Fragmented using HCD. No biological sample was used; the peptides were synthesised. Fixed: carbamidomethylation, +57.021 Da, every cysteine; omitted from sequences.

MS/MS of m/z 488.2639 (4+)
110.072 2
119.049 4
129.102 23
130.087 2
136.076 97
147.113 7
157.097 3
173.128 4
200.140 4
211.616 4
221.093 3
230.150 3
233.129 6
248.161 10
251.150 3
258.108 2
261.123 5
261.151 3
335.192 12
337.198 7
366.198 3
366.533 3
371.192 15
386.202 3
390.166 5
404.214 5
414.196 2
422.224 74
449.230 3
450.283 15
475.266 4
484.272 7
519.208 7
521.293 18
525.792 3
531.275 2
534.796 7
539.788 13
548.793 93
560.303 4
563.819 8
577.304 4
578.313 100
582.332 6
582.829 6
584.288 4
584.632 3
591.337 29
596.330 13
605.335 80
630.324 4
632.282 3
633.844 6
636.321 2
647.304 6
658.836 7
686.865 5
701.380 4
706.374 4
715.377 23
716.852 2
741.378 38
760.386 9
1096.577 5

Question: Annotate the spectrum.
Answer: 147.11 = y1; 248.16 = y2; 335.19 = y3; 422.22 = y4; 211.62 = y4²⁺; 521.29 = y5; 261.15 = y5²⁺; 578.31 = y6; 741.38 = y7; 371.19 = y7²⁺; 200.14 = b2; 337.20 = b3; 450.28 = b4; 484.27 = b8²⁺; 1096.58 = b9; 548.79 = b9²⁺; 366.20 = b9³⁺; 605.34 = b10²⁺; 686.87 = b11²⁺; 715.38 = b12²⁺; 129.10 = y1-H2O; 130.09 = y1-NH3; 230.15 = y2-H2O; 404.21 = y4-H2O; 560.30 = y6-H2O; 475.27 = b8-H2O²⁺; 539.79 = b9-H2O²⁺; 596.33 = b10-H2O²⁺; 706.37 = b12-H2O²⁺; 157.10 = int GV; 221.09 = int YG; 233.13 = int PY-CO; 251.15 = int HL; 261.12 = int PY; 390.17 = int PYE; 519.21 = int PYEE; 110.07 = immonium H; 136.08 = immonium Y; 366.53 = b9³⁺ isotope

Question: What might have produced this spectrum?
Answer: KAHLKPYEEIYGVSSTK
Chance of being right: 99%

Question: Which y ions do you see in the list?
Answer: y1, y2, y3, y4, y5, y6 and y7.